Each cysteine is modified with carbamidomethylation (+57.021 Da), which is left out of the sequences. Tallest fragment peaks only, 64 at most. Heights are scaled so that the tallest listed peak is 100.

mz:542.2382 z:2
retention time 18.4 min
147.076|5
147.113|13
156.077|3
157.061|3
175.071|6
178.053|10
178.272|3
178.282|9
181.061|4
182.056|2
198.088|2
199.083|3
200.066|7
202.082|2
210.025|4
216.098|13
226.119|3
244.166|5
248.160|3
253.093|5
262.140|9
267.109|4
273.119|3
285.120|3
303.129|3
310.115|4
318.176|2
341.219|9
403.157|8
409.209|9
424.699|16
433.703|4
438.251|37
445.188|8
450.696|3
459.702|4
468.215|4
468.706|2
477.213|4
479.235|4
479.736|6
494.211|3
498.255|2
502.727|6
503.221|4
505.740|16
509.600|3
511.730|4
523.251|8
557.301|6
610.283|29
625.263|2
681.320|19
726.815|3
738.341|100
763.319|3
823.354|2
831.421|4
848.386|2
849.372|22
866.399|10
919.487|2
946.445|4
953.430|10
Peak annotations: 147.113 y1, 198.088 internal-SQ-H2O, 200.066 b2-H2O, 202.082 internal-SN, 216.098 internal-SQ, 262.140 y2, 273.119 internal-SQG, 403.157 b4, 409.209 y3, 424.699 y8-H2O²⁺, 433.703 y8²⁺, 468.215 y9-H2O²⁺, 468.706 y9-NH3²⁺, 523.251 y4, 610.283 y5, 681.320 y6, 738.341 y7, 848.386 y8-H2O, 849.372 y8-NH3, 866.399 y8, 953.430 y9
Sequence: [Carbamyl]-SSQGASNFDK
Est. probability: 85%
Modified residues: carbamylation on the N-terminus
Monoisotopic mass: 1082.4629 Da
Explained intensity: 57%
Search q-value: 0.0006
Measured neutral mass: 1082.462 Da

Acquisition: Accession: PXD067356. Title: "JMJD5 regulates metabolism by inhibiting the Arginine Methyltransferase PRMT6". The study covers Homo sapiens and Mus musculus. Conditions of this sample: genotype: JMJD5 catalytically dead mutant. Protein cleavage by trypsin. Fragment spectra were generated by HCD and measured on Orbitrap Fusion Lumos.